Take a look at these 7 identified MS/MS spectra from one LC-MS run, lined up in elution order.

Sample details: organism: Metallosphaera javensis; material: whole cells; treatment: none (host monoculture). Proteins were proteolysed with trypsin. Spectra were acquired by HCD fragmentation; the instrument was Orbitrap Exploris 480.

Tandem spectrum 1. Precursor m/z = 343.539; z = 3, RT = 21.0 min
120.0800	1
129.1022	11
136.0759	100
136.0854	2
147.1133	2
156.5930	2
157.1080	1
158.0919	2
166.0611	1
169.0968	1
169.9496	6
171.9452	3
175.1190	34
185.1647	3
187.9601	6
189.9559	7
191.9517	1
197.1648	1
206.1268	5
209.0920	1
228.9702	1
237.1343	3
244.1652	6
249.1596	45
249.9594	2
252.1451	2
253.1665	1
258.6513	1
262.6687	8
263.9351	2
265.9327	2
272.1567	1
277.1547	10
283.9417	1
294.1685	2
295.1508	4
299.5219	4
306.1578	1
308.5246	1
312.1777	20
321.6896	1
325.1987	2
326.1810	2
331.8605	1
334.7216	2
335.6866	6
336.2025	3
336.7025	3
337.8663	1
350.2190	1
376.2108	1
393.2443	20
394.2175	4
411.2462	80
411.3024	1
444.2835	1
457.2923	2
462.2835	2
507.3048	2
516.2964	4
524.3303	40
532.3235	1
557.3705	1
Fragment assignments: y1-18 (157.11); y1-17 (158.09); y1 (175.12); y4^2 (258.65); y2 (306.16); y5^2 (336.70); p-17^3 (337.87); y6^2 (393.24); y7^2 (457.29); y4 (516.30)
Proposed peptides:
* DKLRPIMR	0.90
Observed mass: 1027.595 Da

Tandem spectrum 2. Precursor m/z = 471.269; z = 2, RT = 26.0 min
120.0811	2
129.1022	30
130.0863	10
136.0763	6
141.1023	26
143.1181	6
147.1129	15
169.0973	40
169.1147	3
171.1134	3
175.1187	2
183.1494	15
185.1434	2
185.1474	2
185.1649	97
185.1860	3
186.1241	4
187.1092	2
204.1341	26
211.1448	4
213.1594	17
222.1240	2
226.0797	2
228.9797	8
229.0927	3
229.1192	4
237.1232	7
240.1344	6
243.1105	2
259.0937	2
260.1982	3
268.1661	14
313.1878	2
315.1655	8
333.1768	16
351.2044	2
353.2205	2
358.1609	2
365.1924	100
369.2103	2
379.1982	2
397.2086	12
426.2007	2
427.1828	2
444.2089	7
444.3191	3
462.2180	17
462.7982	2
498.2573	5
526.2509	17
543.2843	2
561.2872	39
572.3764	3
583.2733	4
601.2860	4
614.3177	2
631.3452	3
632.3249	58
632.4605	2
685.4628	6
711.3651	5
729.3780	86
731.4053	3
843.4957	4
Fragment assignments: y1-18 (129.10); y1-17 (130.09); internal PA-28 (141.10); internal AV-28 (143.12); y1 (147.11); internal PA (169.10); internal AV (171.11); internal IP-28 (183.15); a2 (185.16); y2-18 (186.12); y2-17 (187.11); y2 (204.13); internal IP (211.14); b2 (213.16); internal VE (229.12); internal EE (259.09); internal PAV (268.17); y3-18 (315.17); y3 (333.18); internal VEE (358.16); y7^2 (365.19); internal PAVE (397.21); y4-18 (444.21); y4 (462.22); internal PAVEE (526.25); y5 (561.29); internal PAVEEG (583.27); y6-18 (614.32); y6 (632.32); y7-18 (711.37); y7 (729.38)
Proposed peptides:
* VIPAVEEGK	0.99
Observed mass: 940.523 Da

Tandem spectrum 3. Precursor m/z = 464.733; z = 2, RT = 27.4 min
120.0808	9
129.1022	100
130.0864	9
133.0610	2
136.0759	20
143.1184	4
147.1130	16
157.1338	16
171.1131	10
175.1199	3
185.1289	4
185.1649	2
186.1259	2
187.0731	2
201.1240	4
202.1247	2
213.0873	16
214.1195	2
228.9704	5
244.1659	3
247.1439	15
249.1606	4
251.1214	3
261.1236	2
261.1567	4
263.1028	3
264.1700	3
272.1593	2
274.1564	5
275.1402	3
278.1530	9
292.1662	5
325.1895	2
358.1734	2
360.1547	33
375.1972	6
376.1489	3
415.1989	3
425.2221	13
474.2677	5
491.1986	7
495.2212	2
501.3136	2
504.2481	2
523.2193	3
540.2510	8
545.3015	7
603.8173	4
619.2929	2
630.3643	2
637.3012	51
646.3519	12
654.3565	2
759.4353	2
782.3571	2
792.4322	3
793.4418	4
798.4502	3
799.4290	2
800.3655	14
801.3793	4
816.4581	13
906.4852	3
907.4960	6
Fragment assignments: imm(F) (120.08); y1-18 (129.10); y1-17 (130.09); imm(Y) (136.08); y1 (147.11); y2-17 (261.12); a2 (264.17); b2-18 (274.16); b2-17 (275.14); y2 (278.15); b2 (292.17); internal PDF (360.15); internal YPD (376.15); y3 (425.22); internal PDFM (491.20); b4 (504.25); y4-17 (523.22); y4 (540.25); y5-18 (619.29); y5 (637.30); b6 (782.36); y6 (800.37)
Proposed peptides:
* KYPDFMK	0.99
Observed mass: 927.451 Da
Another precursor seems to contribute: IGLTAVNNK, charge 2, m/z 465.27; its peaks: b2 (171.11); y2 (261.16); y3 (375.20); y4 (474.27); y5 (545.30); y6 (646.35); y7 (759.44); y8 (816.46)

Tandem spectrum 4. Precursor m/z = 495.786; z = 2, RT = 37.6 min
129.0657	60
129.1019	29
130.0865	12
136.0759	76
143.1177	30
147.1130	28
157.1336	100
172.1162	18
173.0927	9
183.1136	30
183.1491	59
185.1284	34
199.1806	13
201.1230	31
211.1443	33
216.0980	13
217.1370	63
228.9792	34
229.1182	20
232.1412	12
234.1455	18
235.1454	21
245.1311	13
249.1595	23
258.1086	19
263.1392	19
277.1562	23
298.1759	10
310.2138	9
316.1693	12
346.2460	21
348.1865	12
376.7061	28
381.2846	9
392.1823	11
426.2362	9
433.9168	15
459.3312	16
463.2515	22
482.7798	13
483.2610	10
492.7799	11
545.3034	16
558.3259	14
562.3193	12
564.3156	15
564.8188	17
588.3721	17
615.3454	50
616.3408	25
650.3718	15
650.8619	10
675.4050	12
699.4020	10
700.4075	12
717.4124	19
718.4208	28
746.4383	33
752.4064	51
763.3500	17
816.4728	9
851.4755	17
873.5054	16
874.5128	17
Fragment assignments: y1-18 (129.10); y1-17 (130.09); y1 (147.11); a2 (217.14); y2 (234.15); b2 (245.13); b3 (316.17); y5 (463.25); y6 (562.32); y7 (675.41); y8 (746.44)
Proposed peptides:
* MLALVTGASK	0.99
Observed mass: 989.557 Da

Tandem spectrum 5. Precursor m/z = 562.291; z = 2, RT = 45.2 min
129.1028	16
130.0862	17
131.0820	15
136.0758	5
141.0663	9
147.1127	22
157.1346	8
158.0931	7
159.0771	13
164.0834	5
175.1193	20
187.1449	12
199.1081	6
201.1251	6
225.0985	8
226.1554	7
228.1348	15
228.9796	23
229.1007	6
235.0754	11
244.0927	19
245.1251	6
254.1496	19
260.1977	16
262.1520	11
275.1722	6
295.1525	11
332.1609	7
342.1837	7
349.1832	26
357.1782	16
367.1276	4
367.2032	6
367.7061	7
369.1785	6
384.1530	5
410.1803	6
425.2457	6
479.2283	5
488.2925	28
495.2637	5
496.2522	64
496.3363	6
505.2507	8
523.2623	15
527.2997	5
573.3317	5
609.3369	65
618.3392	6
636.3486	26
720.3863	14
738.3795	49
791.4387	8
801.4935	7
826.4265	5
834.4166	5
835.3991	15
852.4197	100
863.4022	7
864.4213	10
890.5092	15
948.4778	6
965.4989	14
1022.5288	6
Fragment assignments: a2 (131.08); b2-18 (141.07); y1-17 (158.09); b2 (159.08); y1 (175.12); internal IN (228.13); internal NE (244.09); y2-17 (245.13); b3-18 (254.15); y2 (262.15); y3-17 (332.16); y3 (349.18); internal INE (357.18); b4-17 (369.18); y4-17 (479.23); y4 (496.25); y5 (609.34); y6 (738.38); y7-18 (834.42); y7-17 (835.40); y7 (852.42); y8-17 (948.48); y8 (965.50)
Proposed peptides:
* GTINELFSSR	0.99
Observed mass: 1122.567 Da

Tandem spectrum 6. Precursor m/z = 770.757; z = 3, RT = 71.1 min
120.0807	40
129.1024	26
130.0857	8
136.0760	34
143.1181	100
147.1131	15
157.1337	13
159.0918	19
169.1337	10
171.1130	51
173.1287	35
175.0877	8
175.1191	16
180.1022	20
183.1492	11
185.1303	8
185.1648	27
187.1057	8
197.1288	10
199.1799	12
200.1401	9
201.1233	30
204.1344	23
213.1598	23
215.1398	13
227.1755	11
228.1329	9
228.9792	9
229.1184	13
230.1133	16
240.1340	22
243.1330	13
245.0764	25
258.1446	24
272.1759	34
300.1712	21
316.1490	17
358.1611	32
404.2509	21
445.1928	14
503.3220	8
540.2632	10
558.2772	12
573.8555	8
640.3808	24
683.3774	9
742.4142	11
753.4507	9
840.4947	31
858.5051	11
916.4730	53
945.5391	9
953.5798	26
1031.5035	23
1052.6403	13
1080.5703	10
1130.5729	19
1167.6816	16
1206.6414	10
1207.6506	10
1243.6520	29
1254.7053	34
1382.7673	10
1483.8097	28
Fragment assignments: y1-18 (129.10); y1-17 (130.09); a2 (143.12); y1 (147.11); b2 (171.11); y2-17 (187.11); y2 (204.13); b3-18 (240.13); b3 (258.14); internal SLD (316.15); internal LDE (358.16); y4 (404.25); internal SLDE (445.19); y5 (503.32); y6 (640.38); y13-17^2 (683.38); y14^2 (742.41); y8 (840.49); y9 (953.58); y10 (1052.64); y11 (1167.68); y12 (1254.71); y13 (1382.77); y14 (1483.81)
Proposed peptides:
* AVSLDELVTQSDVISIHVTVGK	0.99
Observed mass: 2309.249 Da

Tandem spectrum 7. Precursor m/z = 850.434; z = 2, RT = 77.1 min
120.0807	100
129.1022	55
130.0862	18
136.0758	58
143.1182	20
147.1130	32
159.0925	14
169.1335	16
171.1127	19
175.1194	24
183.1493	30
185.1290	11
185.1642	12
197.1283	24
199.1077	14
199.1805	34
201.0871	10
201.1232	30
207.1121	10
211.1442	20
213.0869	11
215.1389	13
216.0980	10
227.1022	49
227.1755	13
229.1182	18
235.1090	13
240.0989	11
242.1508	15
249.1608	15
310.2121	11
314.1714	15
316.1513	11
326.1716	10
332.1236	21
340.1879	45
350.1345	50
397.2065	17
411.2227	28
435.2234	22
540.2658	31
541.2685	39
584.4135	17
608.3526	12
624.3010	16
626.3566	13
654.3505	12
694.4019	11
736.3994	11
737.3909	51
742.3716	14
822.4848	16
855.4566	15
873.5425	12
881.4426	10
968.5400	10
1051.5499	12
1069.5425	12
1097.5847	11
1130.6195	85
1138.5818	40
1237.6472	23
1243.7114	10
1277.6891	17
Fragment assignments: imm(F) (120.08); y1-18 (129.10); y1-17 (130.09); y1 (147.11); a2 (207.11); b2 (235.11); internal SDI (316.15); b3-18 (332.12); b3 (350.13); y6 (694.40); y9 (1051.55); y10 (1138.58); y11 (1237.65)
Proposed peptides:
* FSDIVSELDMFGIVK	0.99
Observed mass: 1698.853 Da